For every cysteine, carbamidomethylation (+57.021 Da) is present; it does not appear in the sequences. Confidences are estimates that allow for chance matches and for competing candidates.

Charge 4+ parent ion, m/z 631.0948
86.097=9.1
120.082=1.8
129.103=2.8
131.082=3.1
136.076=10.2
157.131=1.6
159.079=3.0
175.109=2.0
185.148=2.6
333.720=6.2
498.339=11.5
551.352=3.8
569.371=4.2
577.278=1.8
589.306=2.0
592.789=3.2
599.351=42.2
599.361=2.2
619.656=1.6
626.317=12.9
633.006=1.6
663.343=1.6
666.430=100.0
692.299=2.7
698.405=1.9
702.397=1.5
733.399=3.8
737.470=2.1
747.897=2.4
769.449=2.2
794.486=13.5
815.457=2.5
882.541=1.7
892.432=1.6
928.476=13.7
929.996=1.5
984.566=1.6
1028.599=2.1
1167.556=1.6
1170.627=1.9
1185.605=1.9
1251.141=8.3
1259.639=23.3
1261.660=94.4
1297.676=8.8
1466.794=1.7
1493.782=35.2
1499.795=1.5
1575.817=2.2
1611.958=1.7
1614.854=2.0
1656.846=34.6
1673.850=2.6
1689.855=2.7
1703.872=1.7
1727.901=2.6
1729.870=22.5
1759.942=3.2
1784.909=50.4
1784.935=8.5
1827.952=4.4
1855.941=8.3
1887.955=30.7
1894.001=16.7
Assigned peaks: y4 (498.339) | y5 (569.371) | y6 (666.430) | y6(2+) (333.720) | y7 (737.470) | y8 (794.486) | y10 (1028.599) | b10(2+) (592.789) | b11 (1297.676) | b13 (1493.782) | b14 (1656.846) | b15 (1727.901) | b16 (1784.909) | b17 (1855.941) | b17(2+) (928.476) | b10-NH3 (1167.556) | a2 (157.131) | a17 (1827.952) | Imm-L/I (86.097) | Imm-Y (136.076)
Putative peptide: LAREWAGREDIPVYAGAPAPLLR, 90%
Modifications: none
Formula: C115H181N33O31
Monoisotopic mass: 2520.3601 Da
Explained intensity: 49%
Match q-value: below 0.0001
Precursor neutral mass: 2520.350 Da
Residues the ladder does not order: L1-D10, P12-V13, P20-R23

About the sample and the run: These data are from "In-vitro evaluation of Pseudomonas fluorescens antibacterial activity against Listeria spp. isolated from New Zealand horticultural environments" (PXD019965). Derived from Pseudomonas fluorescens. Cultures grown 24 h in BHI broth, pelleted; whole-cell lysates urea-denatured, cysteines alkylated with iodoacetamide, trypsin digested; nanoLC-MS/MS on TripleTOF 6600 with information-dependent acquisition, ProteinPilot search against UniProt P. fluorescens. Sample conditions: material: cells; medium: BHI broth; time: 24 h growth; extract: whole-cell lysate, tryptic digest. The protein sample was treated with trypsin for digestion. Instrument = TripleTOF 6600.